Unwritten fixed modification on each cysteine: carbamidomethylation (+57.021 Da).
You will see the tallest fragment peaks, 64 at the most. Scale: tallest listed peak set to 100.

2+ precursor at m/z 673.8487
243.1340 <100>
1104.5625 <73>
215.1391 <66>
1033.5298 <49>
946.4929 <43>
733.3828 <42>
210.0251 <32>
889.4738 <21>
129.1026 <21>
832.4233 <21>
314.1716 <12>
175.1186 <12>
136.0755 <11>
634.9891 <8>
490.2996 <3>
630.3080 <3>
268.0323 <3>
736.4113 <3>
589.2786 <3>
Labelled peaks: y1 = 175.1186, y4 = 490.2996, y6 = 733.3828, y8 = 889.4738, y9 = 946.4929, y10 = 1033.5298, y11 = 1104.5625, b2 = 243.1340, b3 = 314.1716, a2 = 215.1391
Rank 1: LEASGGVNETTLR
Confidence in the match: 99%
Modifications: none | Elemental formula: C55H95N17O22 | Error: -0.7 ppm | Intensity explained: 80% | Bond coverage: 7 of 12 | Source protein: Probable nicotinate-nucleotide pyrophosphorylase [carboxylating] (nadC, Q88PR1) | Species: Pseudomonas putida | Observed mass: 1345.683 Da | Residues the ladder does not order: L1-E2, G6-V7, N8-E9, T10-L12

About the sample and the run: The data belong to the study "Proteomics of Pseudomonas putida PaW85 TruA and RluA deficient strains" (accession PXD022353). Origin (species): Pseudomonas putida KT2440. Recorded for this sample: strain: PaW85 (KT2440 isogenic); material: whole cells; genotype: wild type; medium: M9 glucose + casamino acids; time: mid-log phase. Protease for the digest: trypsin. MS used: LTQ Orbitrap XL.